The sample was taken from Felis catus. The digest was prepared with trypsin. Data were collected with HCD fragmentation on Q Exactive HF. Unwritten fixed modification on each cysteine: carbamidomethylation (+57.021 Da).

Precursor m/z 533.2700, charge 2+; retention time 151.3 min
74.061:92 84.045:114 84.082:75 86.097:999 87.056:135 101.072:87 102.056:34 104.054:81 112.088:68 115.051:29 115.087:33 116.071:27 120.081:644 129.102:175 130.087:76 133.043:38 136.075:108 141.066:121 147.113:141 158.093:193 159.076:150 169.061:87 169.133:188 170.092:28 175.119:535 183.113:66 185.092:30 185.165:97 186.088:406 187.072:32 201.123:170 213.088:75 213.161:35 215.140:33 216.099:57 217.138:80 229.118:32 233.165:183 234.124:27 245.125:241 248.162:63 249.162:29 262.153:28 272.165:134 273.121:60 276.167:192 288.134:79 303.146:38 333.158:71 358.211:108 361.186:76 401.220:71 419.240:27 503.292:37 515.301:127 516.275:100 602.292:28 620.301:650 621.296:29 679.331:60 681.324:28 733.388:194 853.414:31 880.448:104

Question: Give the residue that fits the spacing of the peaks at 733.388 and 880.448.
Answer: For a gap of 147.060, the match is phenylalanine (F), with residue mass 147.068.

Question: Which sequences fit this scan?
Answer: ANFISQETR
Probability: 0.95

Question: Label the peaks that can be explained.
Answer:
86.097: Imm-L/I
620.301: y5+
120.081: Imm-F
175.119: y1+
186.088: b2+
733.388: y6+
158.093: a2+
276.167: y2+
201.123: internal-IS
87.056: Imm-N
84.045: Imm-E-H2O
880.448: y7+
74.061: Imm-T
101.072: Imm-Q
169.061: b2-NH3+
333.158: b3+
112.088: Imm-R-NH3
183.113: internal-IS-H2O
216.099: internal-SQ
102.056: Imm-E
602.292: y5-H2O+

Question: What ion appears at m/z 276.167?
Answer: The annotation at m/z 276.167 is y2+, which stands for the last 2 residues (TR), charge 1+.

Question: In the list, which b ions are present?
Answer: b2 and b3.